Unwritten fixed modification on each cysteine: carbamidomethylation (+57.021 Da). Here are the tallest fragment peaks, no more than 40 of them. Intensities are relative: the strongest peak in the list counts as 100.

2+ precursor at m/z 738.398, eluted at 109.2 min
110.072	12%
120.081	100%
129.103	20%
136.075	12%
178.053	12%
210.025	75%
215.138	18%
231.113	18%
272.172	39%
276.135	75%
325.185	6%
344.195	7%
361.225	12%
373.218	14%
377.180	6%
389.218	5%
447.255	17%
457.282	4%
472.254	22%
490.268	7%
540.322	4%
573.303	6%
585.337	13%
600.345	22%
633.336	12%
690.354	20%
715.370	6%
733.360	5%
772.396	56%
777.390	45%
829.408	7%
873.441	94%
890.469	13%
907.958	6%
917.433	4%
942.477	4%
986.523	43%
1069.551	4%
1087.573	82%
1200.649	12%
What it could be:
* GAFITITGDNLTPR, 0.99
Monoisotopic mass: 1474.7780 Da | Explained intensity: 67% | Bond coverage: 9 of 13 | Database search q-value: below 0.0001 | Taxon: Caenorhabditis elegans
Ion assignments:
120.08 → imm. F
215.14 → internal-IT
272.17 → y2
276.14 → b3
361.23 → a4
373.22 → y3
389.22 → b4
472.25 → b5-H2O
490.27 → b5
585.34 → b6-H2O
600.35 → y5
715.37 → y6
772.40 → y7
873.44 → y8
986.52 → y9
1069.55 → y10-H2O
1087.57 → y10
1200.65 → y11

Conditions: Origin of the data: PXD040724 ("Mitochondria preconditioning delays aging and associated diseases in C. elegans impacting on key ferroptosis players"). The sample was obtained from Caenorhabditis elegans. Digestion enzyme: trypsin. The instrument was Q Exactive.